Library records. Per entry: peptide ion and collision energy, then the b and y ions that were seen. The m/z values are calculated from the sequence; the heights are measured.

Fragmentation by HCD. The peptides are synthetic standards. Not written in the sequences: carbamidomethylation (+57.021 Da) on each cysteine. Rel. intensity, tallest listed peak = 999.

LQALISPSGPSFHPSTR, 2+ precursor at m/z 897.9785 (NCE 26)
242.150	209 [b_2]
313.187	422 [b_3]
426.271	514 [b_4]
460.251	457 [y_4]
539.355	261 [b_5]
585.289	67 [y_11++]
597.310	91 [y_5]
628.805	62 [y_12++]
777.407	243 [y_15++]
1169.570	796 [y_11]
1256.602	999 [y_12]
1335.706	86 [b_13]
1369.686	244 [y_13]

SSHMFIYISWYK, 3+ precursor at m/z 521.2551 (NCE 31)
147.113	193 [y_1]
310.176	436 [y_2]
312.130	156 [b_3]
433.697	39 [b_7++]
443.171	291 [b_4]
496.255	204 [y_3]
583.287	999 [y_4]
590.239	496 [b_5]
696.372	680 [y_5]
703.323	439 [b_6]
859.435	307 [y_6]
866.387	173 [b_7]

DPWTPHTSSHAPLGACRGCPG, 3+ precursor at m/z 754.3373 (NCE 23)
173.092	177 [y_2]
213.087	99 [b_2]
399.166	144 [b_3]
500.214	288 [b_4]
522.739	357 [y_10++]
546.245	167 [y_5]
558.258	92 [y_11++]
573.752	89 [b_10++]
609.270	500 [b_11++]
714.339	114 [b_13++]
742.849	69 [b_14++]
778.368	92 [b_15++]
832.873	75 [y_16++]
834.335	187 [y_8]
881.399	999 [y_17++]
931.923	328 [y_18++]
1024.963	115 [y_19++]
1044.471	598 [y_10]
1044.960	80 [b_19++]
1217.533	85 [b_11]

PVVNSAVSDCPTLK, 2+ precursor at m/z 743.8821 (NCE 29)
147.113	338 [y_1]
197.128	999 [b_2]
260.197	80 [y_2]
296.197	375 [b_3]
410.240	186 [b_4]
458.297	171 [y_4]
497.272	108 [b_5]
568.309	60 [b_6]
618.328	299 [y_5]
667.377	95 [b_7]
695.356	82 [y_13++]
733.355	161 [y_6]
754.409	76 [b_8]
820.387	539 [y_7]
869.436	90 [b_9]
919.455	466 [y_8]
990.492	222 [y_9]
1077.525	366 [y_10]
1191.567	435 [y_11]
1290.636	512 [y_12]
1389.704	76 [y_13]

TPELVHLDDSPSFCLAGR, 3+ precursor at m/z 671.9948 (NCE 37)
175.119	183 [y_1]
199.108	339 [b_2]
232.140	170 [y_2]
288.650	76 [y_5++]
303.178	418 [y_3]
328.150	149 [b_3]
339.184	68 [b_6++]
416.262	534 [y_4]
441.234	154 [b_4]
454.226	134 [y_8++]
510.753	71 [b_9++]
540.303	115 [b_5]
576.292	999 [y_5]
677.362	119 [b_6]
723.361	671 [y_6]
737.841	111 [y_13++]
790.446	34 [b_7]
810.393	879 [y_7]
905.473	35 [b_8]
907.445	734 [y_8]
908.438	316 [y_16++]
920.433	18 [b_17++]
994.477	314 [y_9]
1020.500	63 [b_9]
1107.532	112 [b_10]
1109.504	200 [y_10]
1224.531	304 [y_11]
1337.615	178 [y_12]
1474.674	69 [y_13]

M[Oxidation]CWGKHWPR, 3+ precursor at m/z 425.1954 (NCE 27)
175.119	453 [y_1]
272.172	935 [y_2]
298.159	946 [y_4++]
308.073	178 [b_2]
390.717	721 [y_6++]
458.251	980 [y_3]
483.756	999 [y_7++]
494.153	110 [b_3]
563.772	681 [y_8++]
595.310	461 [y_4]
723.405	72 [y_5]
780.426	139 [y_6]

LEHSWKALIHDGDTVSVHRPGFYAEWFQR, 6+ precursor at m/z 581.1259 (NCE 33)
175.119	307 [y_1]
225.627	50 [y_3++]
243.134	101 [b_2]
303.178	400 [y_2]
318.666	73 [y_4++]
380.193	167 [b_3]
391.203	64 [b_6++]
426.722	23 [b_7++]
444.235	18 [b_11+++]
450.246	999 [y_3]
467.225	74 [b_4]
483.264	47 [b_8++]
501.584	21 [b_13+++]
535.267	35 [b_14+++]
597.300	23 [b_16+++]
608.335	73 [b_10++]
636.325	807 [y_4]
653.304	45 [b_5]
665.849	47 [b_11++]
694.359	49 [b_12++]
728.043	52 [b_19+++]
751.873	111 [b_13++]
765.368	298 [y_5]
779.401	70 [b_21+++]
781.399	98 [b_6]
797.389	58 [y_12++]
802.397	155 [b_14++]
828.424	227 [b_22+++]
836.405	140 [y_6]
851.931	50 [b_15++]
852.436	95 [b_7]
877.435	42 [y_22+++]
882.779	77 [b_23+++]
890.439	69 [y_14++]
895.447	31 [b_16++]
906.458	41 [b_24+++]
949.472	39 [b_25+++]
965.520	34 [b_8]
1078.604	46 [b_9]

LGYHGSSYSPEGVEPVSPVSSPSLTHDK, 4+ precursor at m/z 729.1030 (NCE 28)
147.113	14 [y_1]
262.140	25 [y_2]
389.872	9 [y_11+++]
399.211	178 [y_7++]
433.196	7 [b_8++]
442.727	38 [y_8++]
471.235	38 [b_4]
476.712	70 [b_9++]
484.256	160 [y_14+++]
486.243	49 [y_9++]
500.246	55 [y_4]
525.238	77 [b_10++]
527.270	8 [y_15+++]
528.257	17 [b_5]
535.777	14 [y_10++]
584.304	402 [y_11++]
589.759	96 [b_11++]
613.330	25 [y_5]
615.289	38 [b_6]
618.270	279 [b_12++]
627.820	392 [y_12++]
654.665	253 [y_19+++]
667.804	143 [b_13++]
677.354	36 [y_13++]
683.676	23 [y_20+++]
700.362	38 [y_6]
702.321	44 [b_7]
725.880	999 [y_14++]
732.326	133 [b_14++]
780.852	17 [b_15++]
790.402	205 [y_15++]
797.415	252 [y_7]
830.386	15 [b_16++]
839.936	25 [y_16++]
865.384	186 [b_8]
868.447	130 [y_17++]
873.902	23 [b_17++]
884.447	101 [y_8]
922.429	17 [b_18++]
932.968	45 [y_18++]
952.416	485 [b_9]
971.479	270 [y_9]
981.494	154 [y_19++]
1025.010	9 [y_20++]
1070.548	36 [y_10]
1167.600	225 [y_11]
1178.511	69 [b_11]
1235.533	140 [b_12]
1254.632	102 [y_12]
1334.601	47 [b_13]
1353.701	9 [y_13]
1450.754	32 [y_14]
1463.644	55 [b_14]

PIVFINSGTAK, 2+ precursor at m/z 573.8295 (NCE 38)
147.113	404 [y_1]
211.144	999 [b_2]
218.150	64 [y_2]
310.213	217 [b_3]
319.198	91 [y_3]
376.219	130 [y_4]
457.281	50 [b_4]
463.251	247 [y_5]
577.294	294 [y_6]
690.378	267 [y_7]
837.446	399 [y_8]
936.515	471 [y_9]
1049.599	78 [y_10]

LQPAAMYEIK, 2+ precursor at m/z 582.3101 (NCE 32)
147.113	132 [y_1]
242.150	999 [b_2]
260.197	143 [y_2]
389.239	53 [y_3]
461.739	250 [y_8++]
552.303	100 [y_4]
683.343	66 [y_5]
754.380	181 [y_6]
825.417	103 [y_7]
922.470	697 [y_8]

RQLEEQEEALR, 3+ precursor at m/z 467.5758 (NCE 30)
175.119	372 [y_1]
264.150	40 [b_4++]
285.167	413 [b_2]
288.203	258 [y_2]
328.672	61 [b_5++]
359.240	658 [y_3]
392.701	10 [b_6++]
398.251	832 [b_3]
457.222	11 [b_7++]
488.283	916 [y_4]
527.294	999 [b_4]
617.325	976 [y_5]
656.336	706 [b_5]
745.384	219 [y_6]
784.395	282 [b_6]
874.427	74 [y_7]
913.437	91 [b_7]

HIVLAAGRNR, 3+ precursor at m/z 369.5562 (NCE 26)
175.119	50 [y_1]
251.150	180 [b_2]
287.164	7 [y_5++]
322.683	31 [y_6++]
350.219	28 [b_3]
379.225	109 [y_7++]
428.759	999 [y_8++]
463.303	23 [b_4]
485.301	726 [y_9++]
502.284	11 [y_4]
534.340	21 [b_5]
573.322	9 [y_5]
644.359	21 [y_6]

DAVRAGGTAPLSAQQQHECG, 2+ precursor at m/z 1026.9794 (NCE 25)
365.113	17 [y_3]
442.241	63 [b_4]
502.171	355 [y_4]
513.278	47 [b_5]
570.299	29 [b_6]
627.321	32 [b_7]
630.230	85 [y_5]
728.369	63 [b_8]
758.289	105 [y_6]
776.397	30 [b_16++]
799.406	400 [b_9]
844.927	455 [b_17++]
884.413	78 [y_17++]
886.347	107 [y_7]
909.448	999 [b_18++]
933.947	59 [y_18++]
957.384	74 [y_8]
969.466	535 [y_19++]
989.463	521 [b_19++]
1009.543	172 [b_11]
1044.416	158 [y_9]
1096.575	69 [b_12]
1167.612	94 [b_13]
1254.553	187 [y_11]
1295.670	77 [b_14]
1325.590	30 [y_12]
1423.729	36 [b_15]
1551.787	28 [b_16]